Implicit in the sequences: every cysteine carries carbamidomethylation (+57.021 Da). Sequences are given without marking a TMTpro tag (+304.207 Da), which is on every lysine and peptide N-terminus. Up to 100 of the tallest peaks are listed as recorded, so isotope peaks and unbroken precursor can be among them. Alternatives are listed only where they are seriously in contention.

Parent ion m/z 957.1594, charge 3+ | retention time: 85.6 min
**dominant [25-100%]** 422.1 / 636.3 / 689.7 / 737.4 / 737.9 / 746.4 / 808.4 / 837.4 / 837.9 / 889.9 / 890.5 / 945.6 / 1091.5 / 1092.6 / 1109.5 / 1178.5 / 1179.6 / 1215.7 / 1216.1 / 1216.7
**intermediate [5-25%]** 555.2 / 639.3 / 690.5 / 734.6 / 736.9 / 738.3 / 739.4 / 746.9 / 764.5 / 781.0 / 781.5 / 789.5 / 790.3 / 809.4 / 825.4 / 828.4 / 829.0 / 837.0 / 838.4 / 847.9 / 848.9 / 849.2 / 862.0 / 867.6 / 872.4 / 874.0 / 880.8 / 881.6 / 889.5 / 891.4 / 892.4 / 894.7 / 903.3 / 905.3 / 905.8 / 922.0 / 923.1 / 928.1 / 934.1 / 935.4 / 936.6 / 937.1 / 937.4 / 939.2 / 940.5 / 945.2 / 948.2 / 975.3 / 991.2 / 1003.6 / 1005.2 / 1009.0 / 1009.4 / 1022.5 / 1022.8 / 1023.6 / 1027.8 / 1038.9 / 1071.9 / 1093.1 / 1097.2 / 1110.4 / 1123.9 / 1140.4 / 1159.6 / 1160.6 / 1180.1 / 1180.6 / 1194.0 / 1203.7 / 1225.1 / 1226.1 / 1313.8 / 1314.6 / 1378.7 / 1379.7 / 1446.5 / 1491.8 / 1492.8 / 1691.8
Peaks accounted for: 422.1 is y3 | 636.3 is y5 | 808.4 is y7 | 937.4 is y8 | 1091.5 is y10 | 1178.5 is y11 | 689.7 is y13^2 | 1022.5 is b6 | 1109.5 is b7 | 1691.8 is b13 | 889.9 is b14^2 | 1225.1 is b21^2 | 837.4 is b13-H2O^2 | 1215.7 is b21-H2O^2 | 1378.7 is y13 or b10 | 1491.8 is y14 or b11 | 809.4 is y7+i | 1092.6 is y10+i | 1110.4 is b7+i | 1179.6 is y11+i
What it could be:
#1 EIVM(ox)TQSPATLSLSPGETATISCR (weak, 50%)
#2 EIVM(ox)TQSPATLSLSPGETATLSCR (weak, 50%)

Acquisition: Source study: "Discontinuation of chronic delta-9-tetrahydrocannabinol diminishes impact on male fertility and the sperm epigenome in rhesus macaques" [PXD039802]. The biological source of the sample is Macaca mulatta. Conditions of this sample: run type: fraction series; material: seminal fluid; mixed conditions: pre-THC, moderate THC, heavy THC and post-discontinuation samples plus pooled reference. Protease for the digest: trypsin. Instrument: Orbitrap Fusion. Expect fragment mass errors of up to 0.5 m/z.